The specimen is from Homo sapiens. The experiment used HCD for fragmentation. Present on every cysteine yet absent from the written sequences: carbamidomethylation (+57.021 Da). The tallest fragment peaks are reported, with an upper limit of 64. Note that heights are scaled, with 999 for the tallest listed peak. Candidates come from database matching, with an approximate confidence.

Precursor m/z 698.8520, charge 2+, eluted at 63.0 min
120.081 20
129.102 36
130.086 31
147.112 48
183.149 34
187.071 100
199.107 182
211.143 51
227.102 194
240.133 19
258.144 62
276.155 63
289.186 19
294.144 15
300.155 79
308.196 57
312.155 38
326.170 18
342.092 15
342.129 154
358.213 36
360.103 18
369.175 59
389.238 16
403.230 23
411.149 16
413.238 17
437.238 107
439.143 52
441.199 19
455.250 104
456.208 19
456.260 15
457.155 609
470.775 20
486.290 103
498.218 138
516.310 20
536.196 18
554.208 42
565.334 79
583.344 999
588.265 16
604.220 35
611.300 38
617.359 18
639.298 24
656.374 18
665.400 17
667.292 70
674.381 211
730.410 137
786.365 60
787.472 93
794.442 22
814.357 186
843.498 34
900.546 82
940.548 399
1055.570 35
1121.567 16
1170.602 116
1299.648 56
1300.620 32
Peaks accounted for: 147.112 y1 +K, 276.155 y2 +E, 389.238 y3 +I, 486.290 y4 +P, 583.344 y5 +P, 730.410 y6 +F, 843.498 y7 +L, 940.548 y8 +P, 470.775 y8^2, 1055.570 y9 +D, 1170.602 y10 +D, 1299.648 y11 +E, 227.102 b2 +PE, 342.129 b3 +D, 457.155 b4 +D, 554.208 b5 +P, 667.292 b6 +L, 814.357 b7 +F, 129.102 y1-18, 130.086 y1-17, 258.144 y2-18, 565.334 y5-18, 439.143 b4-18, 536.196 b5-18, 199.107 a2, 639.298 a6, 786.365 a7, 183.149 int. PL-28, 211.143 int. PL, 308.196 int. PPI, 326.170 int. DPL, 342.092 int. EDD-18, 358.213 int. PLF, 360.103 int. EDD, 437.238 int. PPIE, 441.199 int. DDPL, 665.400 int. PLFPPI, 120.081 F immonium
Candidate: PEDDPLFPPIEK
Assignment confidence: very high
Molecular formula: C65H97N13O21 | Error: -2.0 ppm | Intensity explained: 77%